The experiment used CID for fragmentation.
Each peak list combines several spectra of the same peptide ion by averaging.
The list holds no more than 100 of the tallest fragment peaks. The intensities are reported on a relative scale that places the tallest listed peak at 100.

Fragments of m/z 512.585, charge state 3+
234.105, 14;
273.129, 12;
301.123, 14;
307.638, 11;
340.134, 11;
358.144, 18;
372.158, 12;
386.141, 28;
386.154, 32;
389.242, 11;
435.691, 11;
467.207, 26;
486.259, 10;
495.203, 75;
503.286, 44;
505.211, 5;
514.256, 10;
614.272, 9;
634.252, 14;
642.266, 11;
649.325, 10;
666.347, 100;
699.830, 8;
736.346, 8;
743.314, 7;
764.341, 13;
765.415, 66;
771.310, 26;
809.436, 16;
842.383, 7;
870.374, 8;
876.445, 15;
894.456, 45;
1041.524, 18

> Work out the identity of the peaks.
- 273.129: a2
- 301.123: b2
- 340.134: b3-H2O
- 358.144: b3
- 386.154: b6 2+
- 389.242: y3
- 435.691: b7 2+
- 467.207: a4
- 486.259: y4-NH3
- 495.203: b4
- 503.286: y4
- 505.211: int(YGHF)
- 614.272: a5
- 642.266: b5
- 649.325: y5-NH3
- 666.347: y5
- 699.830: y11 2+
- 743.314: a6
- 765.415: y6
- 771.310: b6
- 842.383: a7
- 870.374: b7
- 876.445: y7-H2O
- 894.456: y7
- 1041.524: y8

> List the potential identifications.
1. HYGHFEVYNTLR, very high, 99%

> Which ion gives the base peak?
m/z 666.347: y5, the last 5 residues (YNTLR), charge 1+.

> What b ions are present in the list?
b2, b3, b4, b5, b6 and b7.